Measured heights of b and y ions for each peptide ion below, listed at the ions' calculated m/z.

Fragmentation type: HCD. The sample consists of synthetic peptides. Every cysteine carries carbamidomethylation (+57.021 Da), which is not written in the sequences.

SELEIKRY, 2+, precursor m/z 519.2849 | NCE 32
182.081=1 = y1
217.082=100 = b2
290.184=4 = y4++
330.166=18 = b3
338.182=14 = y2
354.706=6 = y5++
411.248=75 = y6++
428.748=7 = b7++
459.209=10 = b4
466.277=26 = y3
475.769=11 = y7++
572.293=1 = b5
579.361=39 = y4
700.388=1 = b6
708.404=46 = y5
821.488=43 = y6
856.489=1 = b7
950.531=1 = y7

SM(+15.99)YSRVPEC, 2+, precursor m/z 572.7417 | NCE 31
179.048=32 = y1
235.075=27 = b2
308.091=4 = y2
321.139=3 = b5++
370.673=3 = b6++
398.138=2 = b3
405.144=29 = y3
504.212=3 = y4
529.226=2 = y8++
641.271=18 = b5
660.313=5 = y5
740.340=20 = b6
747.345=32 = y6
910.409=100 = y7
966.435=16 = b8

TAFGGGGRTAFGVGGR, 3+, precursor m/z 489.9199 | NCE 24
173.092=17 = b2
175.119=1 = y1
289.162=1 = y3
296.664=1 = y6++
320.160=3 = b3
352.677=1 = b8++
377.182=1 = b4
388.230=1 = y4
438.720=1 = b10++
445.252=2 = y5
489.267=9 = y10++
517.778=3 = y11++
540.765=1 = b12++
546.289=17 = y12++
574.800=62 = y13++
592.320=1 = y6
648.334=100 = y14++
663.357=1 = y7
683.852=7 = y15++
704.347=1 = b8
876.432=1 = b10

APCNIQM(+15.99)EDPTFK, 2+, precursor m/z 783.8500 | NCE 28
147.113=11 = y1
169.097=9 = b2
294.181=14 = y2
329.128=14 = b3
395.229=5 = y3
443.171=15 = b4
492.282=100 = y4
506.226=1 = y8++
556.255=23 = b5
607.309=10 = y5
684.313=8 = b6
699.805=10 = y11++
736.351=9 = y6
748.331=65 = y12++
831.349=3 = b7
883.387=18 = y7
960.391=5 = b8
1011.445=36 = y8
1075.418=42 = b9
1124.529=12 = y9
1238.572=15 = y10
1273.519=2 = b11
1398.603=10 = y11
1420.587=1 = b12

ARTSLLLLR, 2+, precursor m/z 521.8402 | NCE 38
175.119=100 = y1
228.146=13 = b2
257.689=1 = y4++
265.158=1 = b5++
288.203=10 = y2
321.700=2 = b6++
329.193=3 = b3
378.242=2 = b7++
401.287=13 = y3
408.271=1 = y7++
416.225=3 = b4
434.784=1 = b8++
486.322=6 = y8++
514.371=20 = y4
529.309=22 = b5
627.455=12 = y5
642.393=41 = b6
714.487=22 = y6
755.477=38 = b7
815.535=41 = y7
868.561=11 = b8